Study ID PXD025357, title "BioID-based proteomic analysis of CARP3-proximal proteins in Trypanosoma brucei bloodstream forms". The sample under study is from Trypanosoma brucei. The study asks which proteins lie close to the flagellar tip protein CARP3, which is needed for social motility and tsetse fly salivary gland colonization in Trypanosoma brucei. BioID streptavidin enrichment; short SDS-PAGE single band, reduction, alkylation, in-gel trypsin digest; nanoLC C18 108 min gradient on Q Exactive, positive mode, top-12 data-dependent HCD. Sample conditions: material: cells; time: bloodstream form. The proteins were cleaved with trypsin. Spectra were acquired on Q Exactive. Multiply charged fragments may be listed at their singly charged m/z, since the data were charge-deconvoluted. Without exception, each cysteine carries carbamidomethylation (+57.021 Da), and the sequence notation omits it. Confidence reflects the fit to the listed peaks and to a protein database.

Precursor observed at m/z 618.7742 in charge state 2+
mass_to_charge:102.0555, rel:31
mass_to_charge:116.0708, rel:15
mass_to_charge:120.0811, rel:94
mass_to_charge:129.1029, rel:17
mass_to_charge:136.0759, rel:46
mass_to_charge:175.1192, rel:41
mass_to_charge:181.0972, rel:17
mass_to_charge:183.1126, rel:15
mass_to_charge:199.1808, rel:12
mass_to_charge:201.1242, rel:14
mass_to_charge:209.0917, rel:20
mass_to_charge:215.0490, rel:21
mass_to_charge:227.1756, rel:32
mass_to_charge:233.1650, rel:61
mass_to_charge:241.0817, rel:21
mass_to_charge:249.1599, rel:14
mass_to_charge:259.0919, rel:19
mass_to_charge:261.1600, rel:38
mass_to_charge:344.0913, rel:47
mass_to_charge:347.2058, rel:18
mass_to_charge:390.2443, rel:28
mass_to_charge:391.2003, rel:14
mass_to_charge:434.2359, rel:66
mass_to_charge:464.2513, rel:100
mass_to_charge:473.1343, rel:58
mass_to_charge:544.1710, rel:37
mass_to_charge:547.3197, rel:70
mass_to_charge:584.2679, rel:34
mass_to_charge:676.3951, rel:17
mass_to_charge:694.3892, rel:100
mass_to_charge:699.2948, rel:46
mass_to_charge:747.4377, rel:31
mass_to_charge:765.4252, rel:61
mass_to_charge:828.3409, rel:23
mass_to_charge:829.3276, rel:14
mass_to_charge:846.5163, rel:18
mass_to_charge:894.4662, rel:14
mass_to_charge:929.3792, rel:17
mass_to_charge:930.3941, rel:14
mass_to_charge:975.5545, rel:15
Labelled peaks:
m/z 102.0555: immonium E
m/z 120.0811: immonium F
m/z 175.1192: y1+
m/z 181.0972: a2+
m/z 209.0917: b2+
m/z 391.2003: b4-H2O+
m/z 584.2679: y4+
m/z 699.2948: y5+
m/z 828.3409: y6+
m/z 929.3792: y7+
Candidates, best first:
1. (-17.03)-QPVTEDMMFR | confident
Calculated monoisotopic mass: 1235.5315 Da
Mass error: +1.9 ppm
Explained intensity: 25%
Bond coverage: 6 of 9
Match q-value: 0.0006
Protein: RNA-binding protein (Tb11.01.5680, Q382C8)
Protein positions: 52-61
Neutral mass: 1235.534 Da